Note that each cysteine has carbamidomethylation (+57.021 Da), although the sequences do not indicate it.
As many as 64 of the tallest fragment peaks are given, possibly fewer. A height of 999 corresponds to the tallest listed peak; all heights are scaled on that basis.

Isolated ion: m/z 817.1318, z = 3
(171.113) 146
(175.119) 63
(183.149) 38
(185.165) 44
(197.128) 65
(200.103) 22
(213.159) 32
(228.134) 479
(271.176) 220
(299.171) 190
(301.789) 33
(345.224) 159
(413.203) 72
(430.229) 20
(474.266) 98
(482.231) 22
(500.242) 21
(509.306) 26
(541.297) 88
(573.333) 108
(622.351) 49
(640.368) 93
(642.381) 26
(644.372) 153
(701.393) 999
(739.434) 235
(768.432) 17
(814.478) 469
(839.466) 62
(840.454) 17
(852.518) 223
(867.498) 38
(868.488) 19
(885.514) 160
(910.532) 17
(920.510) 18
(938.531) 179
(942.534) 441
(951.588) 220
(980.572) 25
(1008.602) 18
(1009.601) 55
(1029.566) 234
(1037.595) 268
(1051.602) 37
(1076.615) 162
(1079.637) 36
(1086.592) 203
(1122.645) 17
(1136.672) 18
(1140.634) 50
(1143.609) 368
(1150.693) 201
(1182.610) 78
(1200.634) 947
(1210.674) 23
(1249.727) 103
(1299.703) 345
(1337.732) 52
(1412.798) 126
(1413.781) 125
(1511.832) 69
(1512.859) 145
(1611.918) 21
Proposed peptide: VAGAPLSDKVVIVGGGSGALGAVEGLR [confident, 99%]
Modifications: none | Monoisotopic mass: 2448.3700 Da | Intensity explained: 80% | Bonds covered: 21 of 26 | Neutral mass: 2448.374 Da | Residues whose order the peaks leave open: V1-A2, P5-L6, S7-K9, G25-L26
Fragment matches:
b2	171.11
y1	175.12
int(VI-28)	185.17
int(AGA)	200.10
int(VI)	213.16
b3	228.13
y2-17	271.18
b4	299.17
y3	345.22
int(PLSD)	413.20
int(SDKV)	430.23
y4	474.27
b6	509.31
int(PLSDK)	541.30
y5	573.33
int(PLSDKV)	640.37
y6	644.37
y7	701.39
y8	814.48
b9	839.47
y9-18	867.50
y9-17	868.49
y9	885.51
a10	910.53
b10-18	920.51
b10	938.53
y10	942.53
a11	1009.60
y11	1029.57
b11	1037.60
y12	1086.59
y13	1143.61
b12	1150.69
y14-18	1182.61
y14	1200.63
y15	1299.70
y16	1412.80

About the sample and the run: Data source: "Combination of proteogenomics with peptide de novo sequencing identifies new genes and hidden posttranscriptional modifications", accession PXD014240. The sample was sourced from Sordaria macrospora. Experimental condition: strain: R19027 (wild type); genotype: wild type; genome: PRJNA391581; material: mycelium; time: 7 days; medium: BMM liquid medium; method: trypsin digestion, pH 8. Proteins were proteolysed with trypsin.